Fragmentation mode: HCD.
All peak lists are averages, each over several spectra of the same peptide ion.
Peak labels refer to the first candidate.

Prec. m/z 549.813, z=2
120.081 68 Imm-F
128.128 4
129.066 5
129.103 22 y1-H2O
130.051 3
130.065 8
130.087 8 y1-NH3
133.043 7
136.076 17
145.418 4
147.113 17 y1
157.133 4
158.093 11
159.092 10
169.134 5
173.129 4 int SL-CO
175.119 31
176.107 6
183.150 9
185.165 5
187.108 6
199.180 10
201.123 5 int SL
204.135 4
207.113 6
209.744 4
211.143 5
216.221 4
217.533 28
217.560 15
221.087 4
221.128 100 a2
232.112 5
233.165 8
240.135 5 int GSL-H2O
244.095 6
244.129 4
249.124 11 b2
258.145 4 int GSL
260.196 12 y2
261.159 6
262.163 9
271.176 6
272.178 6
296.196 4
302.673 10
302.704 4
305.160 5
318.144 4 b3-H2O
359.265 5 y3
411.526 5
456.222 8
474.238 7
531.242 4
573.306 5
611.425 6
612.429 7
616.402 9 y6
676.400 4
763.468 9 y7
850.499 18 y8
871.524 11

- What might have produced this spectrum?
  TFSFGSLVLK
Certainty: 99%

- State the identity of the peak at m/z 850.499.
  m/z 850.499 is identified as y8, representing the last 8 residues (SFGSLVLK), charge 1+.

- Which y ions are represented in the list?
  y1, y2, y3, y6, y7 and y8.

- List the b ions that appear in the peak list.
  b2.